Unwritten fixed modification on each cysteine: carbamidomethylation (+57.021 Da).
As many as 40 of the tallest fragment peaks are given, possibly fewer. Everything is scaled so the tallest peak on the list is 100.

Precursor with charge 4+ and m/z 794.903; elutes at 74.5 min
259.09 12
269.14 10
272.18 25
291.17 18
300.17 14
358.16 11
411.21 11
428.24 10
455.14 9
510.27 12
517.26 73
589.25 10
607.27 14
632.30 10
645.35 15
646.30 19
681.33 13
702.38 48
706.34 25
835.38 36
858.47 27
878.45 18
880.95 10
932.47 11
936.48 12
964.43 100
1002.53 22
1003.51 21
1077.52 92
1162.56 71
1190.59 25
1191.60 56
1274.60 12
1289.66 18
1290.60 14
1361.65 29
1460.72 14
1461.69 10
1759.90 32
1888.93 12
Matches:
1) KYDAEVEELLVQWIVAQCGSGVGKPESGK - 0.99
Molecular formula: C140H222N36O46S; Explained intensity: 71%
Fragment matches:
259.09 12 EE internal
269.14 10 ?
272.18 25 ?
291.17 18 y3
300.17 14 ?
358.16 11 EVE internal
411.21 11 ?
428.24 10 ?
455.14 9 ?
510.27 12 ?
517.26 73 y5
589.25 10 ?
607.27 14 b5
632.30 10 ?
645.35 15 y6
646.30 19 ?
681.33 13 y14^2
702.38 48 y7
706.34 25 b6
835.38 36 b7
858.47 27 y9
878.45 18 ?
880.95 10 ?
932.47 11 ?
936.48 12 ?
964.43 100 b8
1002.53 22 y11
1003.51 21 ?
1077.52 92 b9
1162.56 71 y12
1190.59 25 b10
1191.60 56 ?
1274.60 12 ?
1289.66 18 b11
1290.60 14 y13
1361.65 29 y14
1460.72 14 y15
1461.69 10 ?
1759.90 32 y17
1888.93 12 ?

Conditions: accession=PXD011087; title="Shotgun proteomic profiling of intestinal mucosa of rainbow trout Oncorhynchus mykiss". The sample was sourced from Oncorhynchus mykiss. Recorded for this sample: material: posterior intestinal mucosa; treatment: mock exposure (sterile tryptic soya broth); time: 3 days post exposure; extract: FASP tryptic digest. Proteins were proteolysed with trypsin. The instrument used was TripleTOF 5600.